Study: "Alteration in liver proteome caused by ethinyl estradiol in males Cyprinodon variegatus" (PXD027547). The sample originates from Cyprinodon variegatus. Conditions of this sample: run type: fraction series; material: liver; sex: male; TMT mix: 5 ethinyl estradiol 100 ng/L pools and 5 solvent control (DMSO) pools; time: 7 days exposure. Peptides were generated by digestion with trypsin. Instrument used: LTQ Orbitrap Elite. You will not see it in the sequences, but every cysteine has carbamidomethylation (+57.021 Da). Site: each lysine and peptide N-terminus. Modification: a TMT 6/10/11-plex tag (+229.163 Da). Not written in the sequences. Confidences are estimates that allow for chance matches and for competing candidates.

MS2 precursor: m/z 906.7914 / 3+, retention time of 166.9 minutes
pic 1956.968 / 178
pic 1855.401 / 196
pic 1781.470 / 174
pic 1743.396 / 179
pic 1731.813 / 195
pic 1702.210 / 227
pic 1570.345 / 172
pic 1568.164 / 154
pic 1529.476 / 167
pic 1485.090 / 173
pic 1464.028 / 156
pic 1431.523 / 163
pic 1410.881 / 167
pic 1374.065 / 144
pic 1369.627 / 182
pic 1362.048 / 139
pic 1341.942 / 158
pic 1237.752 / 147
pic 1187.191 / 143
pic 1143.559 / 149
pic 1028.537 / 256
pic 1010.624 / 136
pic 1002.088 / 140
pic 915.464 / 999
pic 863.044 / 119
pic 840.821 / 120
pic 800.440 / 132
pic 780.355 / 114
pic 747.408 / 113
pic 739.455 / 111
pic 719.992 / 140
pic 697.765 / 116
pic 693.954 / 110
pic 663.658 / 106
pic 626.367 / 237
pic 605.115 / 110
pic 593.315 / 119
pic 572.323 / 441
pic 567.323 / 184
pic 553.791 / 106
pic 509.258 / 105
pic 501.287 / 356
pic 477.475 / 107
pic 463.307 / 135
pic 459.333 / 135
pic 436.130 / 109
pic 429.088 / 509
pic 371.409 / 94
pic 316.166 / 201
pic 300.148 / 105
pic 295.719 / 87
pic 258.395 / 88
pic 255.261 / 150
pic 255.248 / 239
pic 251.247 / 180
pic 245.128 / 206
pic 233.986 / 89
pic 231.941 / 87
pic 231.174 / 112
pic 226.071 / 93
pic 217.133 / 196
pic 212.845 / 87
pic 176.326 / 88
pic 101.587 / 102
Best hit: AAEAIDDIPFAMTSSDDIYSK 90%
PTMs: only the fixed ones
Theoretical neutral mass: 2717.3512 Da
Mass error: +0.4 ppm
Explained intensity: 29%
Bond coverage: 9 of 20
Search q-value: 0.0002
From protein: Protein disulfide-isomerase (A0A3Q2CL87)
Location: 174-194
Taxon: Cyprinodon variegatus
Residues the ladder does not order: A1-E3, I5-D6, P9-T13, S14-D17, S20-K21
What each peak is:
* 316.166 = internal PFA
* 463.307 = y2
* 501.287 = b3
* 572.323 = b4
* 626.367 = y3
* 739.455 = y4
* 800.440 = b6
* 915.464 = b7
* 1028.537 = b8
* 1143.559 = y8
* 1731.813 = b15-H2O